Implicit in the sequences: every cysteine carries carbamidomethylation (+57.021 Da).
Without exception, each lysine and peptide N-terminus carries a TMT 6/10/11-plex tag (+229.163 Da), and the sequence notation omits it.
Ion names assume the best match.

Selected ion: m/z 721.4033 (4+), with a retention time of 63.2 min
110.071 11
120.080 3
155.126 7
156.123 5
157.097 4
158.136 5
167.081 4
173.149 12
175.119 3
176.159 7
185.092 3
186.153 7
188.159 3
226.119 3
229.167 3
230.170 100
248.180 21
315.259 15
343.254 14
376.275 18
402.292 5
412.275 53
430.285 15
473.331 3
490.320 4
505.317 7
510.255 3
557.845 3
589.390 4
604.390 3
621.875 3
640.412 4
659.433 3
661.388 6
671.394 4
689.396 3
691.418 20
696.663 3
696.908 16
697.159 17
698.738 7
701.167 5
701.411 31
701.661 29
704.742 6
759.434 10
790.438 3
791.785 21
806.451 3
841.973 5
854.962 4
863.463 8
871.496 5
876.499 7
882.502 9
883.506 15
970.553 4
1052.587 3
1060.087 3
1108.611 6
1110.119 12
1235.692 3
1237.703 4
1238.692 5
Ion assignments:
y1: 376.28
y2: 505.32
y3: 604.39
y4: 691.42
y5: 806.45
y6: 863.46
y8^2: 661.39
y10^2: 790.44
y11^2: 854.96
y12^3: 689.40
y14^3: 759.43
y15^3: 791.79
b1: 343.25
b2: 510.26
b2-98: 412.28
a1: 315.26
parent-98^4: 696.91
intact tag: 230.17
parent-98^4 isotope: 697.16
Call: IS[Phospho]PPIKEEETKGDSVEK
Certainty: almost certain
Formula: C113[13C]16H217N24[15N]4O42P | Mass error: -0.7 ppm | Cleavages seen: 13 of 16 | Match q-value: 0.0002 | From protein: Zinc finger CCCH domain-containing protein 14 (ZC3H14, Q6PJT7) | Residues: 408-424 | Order not fixed by the main ion series: P4-I5, T10-K11

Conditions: Sample species: Homo sapiens. Enzyme: trypsin. Tandem mass spectra were obtained on Q Exactive.